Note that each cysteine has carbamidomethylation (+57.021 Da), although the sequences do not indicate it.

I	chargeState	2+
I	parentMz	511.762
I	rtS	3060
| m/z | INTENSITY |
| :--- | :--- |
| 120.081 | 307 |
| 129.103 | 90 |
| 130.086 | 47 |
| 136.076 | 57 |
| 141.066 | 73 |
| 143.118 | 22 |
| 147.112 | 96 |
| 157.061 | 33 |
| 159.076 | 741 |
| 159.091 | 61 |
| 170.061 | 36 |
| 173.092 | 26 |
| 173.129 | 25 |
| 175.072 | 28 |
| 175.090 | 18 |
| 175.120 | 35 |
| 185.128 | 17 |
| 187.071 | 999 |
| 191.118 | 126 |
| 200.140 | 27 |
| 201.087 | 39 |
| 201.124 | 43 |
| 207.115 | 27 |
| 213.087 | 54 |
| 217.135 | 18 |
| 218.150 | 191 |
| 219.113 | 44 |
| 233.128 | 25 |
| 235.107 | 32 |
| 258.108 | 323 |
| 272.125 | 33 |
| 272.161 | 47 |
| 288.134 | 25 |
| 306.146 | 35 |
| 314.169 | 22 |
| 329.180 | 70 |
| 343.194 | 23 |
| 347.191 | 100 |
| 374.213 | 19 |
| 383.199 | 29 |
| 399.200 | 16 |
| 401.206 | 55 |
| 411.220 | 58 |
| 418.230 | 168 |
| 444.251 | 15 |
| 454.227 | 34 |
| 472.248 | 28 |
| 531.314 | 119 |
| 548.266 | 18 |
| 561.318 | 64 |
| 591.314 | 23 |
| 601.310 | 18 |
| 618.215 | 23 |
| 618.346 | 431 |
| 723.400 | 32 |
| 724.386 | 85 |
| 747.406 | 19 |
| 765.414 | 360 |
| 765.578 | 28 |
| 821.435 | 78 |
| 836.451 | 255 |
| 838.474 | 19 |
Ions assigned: 147.11: y1 +K; 218.15: y2 +A; 347.19: y3 +E; 418.23: y4 +A; 531.31: y5 +L; 618.35: y6 +S; 765.41: y7 +F; 836.45: y8 +A; 187.07: b2 +DA; 258.11: b3 +A; 129.10: y1-18; 130.09: y1-17; 200.14: y2-18; 201.12: y2-17; 329.18: y3-18; 401.21: y4-17; 747.41: y7-18; 159.08: a2; 173.09: int(AE-28); 185.13: int(LA); 191.12: int(AF-28); 201.09: int(AE); 207.12: int(FS-28); 219.11: int(AF); 235.11: int(FS); 272.13: int(AEA); 272.16: int(SLA); 288.13: int(AFS-18); 306.15: int(AFS); 314.17: int(LAE); 120.08: F immonium
ID: DAAFSLAEAK
Conf.: confident, 99%
PTMs: none; Molecular formula: C45H71N11O16; Monoisotopic mass: 1021.5080 Da; Bond coverage: 8 of 9; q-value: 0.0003

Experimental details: Protease: trypsin. The instrument used was Q Exactive HF.